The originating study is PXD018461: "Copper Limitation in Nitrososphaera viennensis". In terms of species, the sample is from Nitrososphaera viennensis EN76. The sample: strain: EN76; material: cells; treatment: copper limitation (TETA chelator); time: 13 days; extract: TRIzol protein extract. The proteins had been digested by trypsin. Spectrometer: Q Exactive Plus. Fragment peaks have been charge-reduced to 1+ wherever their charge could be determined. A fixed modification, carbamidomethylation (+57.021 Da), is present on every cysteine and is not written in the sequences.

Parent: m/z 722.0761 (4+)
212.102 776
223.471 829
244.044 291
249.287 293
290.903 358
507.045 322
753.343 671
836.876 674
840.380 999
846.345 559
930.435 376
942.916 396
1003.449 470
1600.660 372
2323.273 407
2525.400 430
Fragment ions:
753.343  y6
840.380  y7 +S
1003.449  y8 +Y
846.345  b9
Candidates: {"GGSSNKDEAPSEREQVPNYSDSEFQK": "toss-up"}